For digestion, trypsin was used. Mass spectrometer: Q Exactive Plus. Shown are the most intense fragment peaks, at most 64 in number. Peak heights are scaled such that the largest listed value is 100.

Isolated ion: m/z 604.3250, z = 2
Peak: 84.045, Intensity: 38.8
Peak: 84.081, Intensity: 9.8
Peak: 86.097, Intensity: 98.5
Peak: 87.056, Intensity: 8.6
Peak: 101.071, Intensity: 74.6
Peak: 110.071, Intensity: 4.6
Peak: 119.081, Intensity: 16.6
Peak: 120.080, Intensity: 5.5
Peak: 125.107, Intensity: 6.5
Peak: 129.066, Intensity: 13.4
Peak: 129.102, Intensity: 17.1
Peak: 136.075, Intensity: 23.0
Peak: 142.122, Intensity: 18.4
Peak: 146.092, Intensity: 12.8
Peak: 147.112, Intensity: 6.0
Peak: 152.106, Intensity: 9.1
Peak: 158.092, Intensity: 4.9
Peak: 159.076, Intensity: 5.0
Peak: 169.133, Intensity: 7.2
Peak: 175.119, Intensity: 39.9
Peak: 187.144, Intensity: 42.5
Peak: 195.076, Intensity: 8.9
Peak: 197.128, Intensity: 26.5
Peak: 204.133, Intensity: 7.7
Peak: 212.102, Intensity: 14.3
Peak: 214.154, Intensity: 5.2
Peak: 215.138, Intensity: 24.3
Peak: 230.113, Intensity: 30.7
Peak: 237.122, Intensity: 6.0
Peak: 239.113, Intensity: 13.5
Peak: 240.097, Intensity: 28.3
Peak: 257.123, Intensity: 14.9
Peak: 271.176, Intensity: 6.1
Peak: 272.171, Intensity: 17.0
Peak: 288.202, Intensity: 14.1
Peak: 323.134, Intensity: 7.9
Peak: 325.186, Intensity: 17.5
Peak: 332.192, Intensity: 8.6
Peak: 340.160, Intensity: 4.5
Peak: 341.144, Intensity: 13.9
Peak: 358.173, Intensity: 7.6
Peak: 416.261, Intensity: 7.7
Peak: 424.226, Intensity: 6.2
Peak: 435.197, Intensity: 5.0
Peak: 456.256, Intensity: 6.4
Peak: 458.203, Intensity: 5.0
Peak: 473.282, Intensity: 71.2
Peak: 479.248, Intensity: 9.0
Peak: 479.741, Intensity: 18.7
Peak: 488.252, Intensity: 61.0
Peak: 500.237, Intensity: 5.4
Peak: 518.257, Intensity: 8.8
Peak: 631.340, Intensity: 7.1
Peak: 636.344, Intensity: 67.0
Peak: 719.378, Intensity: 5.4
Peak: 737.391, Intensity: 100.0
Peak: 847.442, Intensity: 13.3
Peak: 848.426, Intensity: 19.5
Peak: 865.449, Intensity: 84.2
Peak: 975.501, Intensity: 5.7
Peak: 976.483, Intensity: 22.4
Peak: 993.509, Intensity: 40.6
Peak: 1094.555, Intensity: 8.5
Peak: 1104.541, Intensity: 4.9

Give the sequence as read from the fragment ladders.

Precursor neutral mass is 1206.635 Da (m/z 604.3250, charge state 2+).

Start at 19.018 (water plus a proton) and follow the y series from the C-terminus:
y1 175.119: +156.101 = R
y2 288.202: +113.083 = L/I
y3 416.261: +128.059 = Q
y4 473.282: +57.021 = G
y5 636.344: +163.062 = Y
y6 737.391: +101.047 = T
y7 865.449: +128.058 = Q
y8 993.509: +128.060 = Q
y9 1094.555: +101.046 = T
MH+ minus the last y ion: 113.09 = L/I

Matched to LTQQTYGQIR, 1206.636 Da calc. The ladders do not distinguish L from I.

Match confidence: almost certain, 99%
Annotated peaks:
84.045  imm(Q-NH3)
86.097  imm(L/I)
101.071  imm(Q)
136.075  imm(Y)
158.092  y_1-NH3
175.119  y_1
187.144  a_2
197.128  b_2-H2O
212.102  int. TQ-H2O
215.138  b_2
230.113  int. TQ
257.123  int. QQ
271.176  y_2-NH3
288.202  y_2
325.186  b_3-H2O
340.160  int. TQQ-H2O
358.173  int. TQQ
416.261  y_3
424.226  y_7-H2O^2
456.256  y_4-NH3
473.282  y_4
488.252  y_8-H2O^2
636.344  y_5
719.378  y_6-H2O
737.391  y_6
847.442  y_7-H2O
848.426  y_7-NH3
865.449  y_7
975.501  y_8-H2O
976.483  y_8-NH3
993.509  y_8
1094.555  y_9